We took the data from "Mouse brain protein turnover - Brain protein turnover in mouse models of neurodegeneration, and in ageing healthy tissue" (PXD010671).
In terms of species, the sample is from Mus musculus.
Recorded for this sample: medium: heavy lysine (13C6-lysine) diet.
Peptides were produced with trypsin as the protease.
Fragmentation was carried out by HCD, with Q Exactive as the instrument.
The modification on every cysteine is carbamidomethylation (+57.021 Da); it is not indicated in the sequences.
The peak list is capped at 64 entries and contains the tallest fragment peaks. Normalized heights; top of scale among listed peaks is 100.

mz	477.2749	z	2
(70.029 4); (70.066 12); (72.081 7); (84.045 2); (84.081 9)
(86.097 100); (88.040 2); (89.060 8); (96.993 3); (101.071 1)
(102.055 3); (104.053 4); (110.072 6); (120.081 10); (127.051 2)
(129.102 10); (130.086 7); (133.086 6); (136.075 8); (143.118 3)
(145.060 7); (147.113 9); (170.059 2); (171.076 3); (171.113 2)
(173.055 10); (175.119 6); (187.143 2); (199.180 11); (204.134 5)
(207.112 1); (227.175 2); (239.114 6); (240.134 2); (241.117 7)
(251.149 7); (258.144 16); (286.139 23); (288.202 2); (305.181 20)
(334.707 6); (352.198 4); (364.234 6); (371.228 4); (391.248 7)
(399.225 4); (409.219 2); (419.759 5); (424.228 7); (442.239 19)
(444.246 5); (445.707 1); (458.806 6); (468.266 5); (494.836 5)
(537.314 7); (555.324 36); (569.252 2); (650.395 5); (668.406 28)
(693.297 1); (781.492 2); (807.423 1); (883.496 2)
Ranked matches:
- N[Deamidated]GLILHTGK, almost certain
Mass error: +1.1 ppm; Explained intensity: 77%; Backbone bonds with an ion: 8 of 8; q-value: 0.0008; Neutral mass: 952.535 Da; Order taken from the database: none
Peak assignments:
imm(K-NH3) 84.081
imm(L/I) 86.097
a1 88.040
imm(H) 110.072
y1-H2O 129.102
y1-NH3 130.086
int(GL-CO) 143.118
a2 145.060
y1 147.113
int(GL) 171.113
b2 173.055
int(LI-CO) 199.180
y2 204.134
int(LI) 227.175
int(HT) 239.114
int(LH) 251.149
a3 258.144
b3 286.139
y3 305.181
y6++ 334.707
int(LHT) 352.198
int(ILH) 364.234
a4 371.228
y7++ 391.248
b4 399.225
int(LHTG) 409.219
y8++ 419.759
y4-H2O 424.228
y4 442.239
precursor-H2O++ 468.266
y5-H2O 537.314
y5 555.324
y6-H2O 650.395
y6 668.406
y7 781.492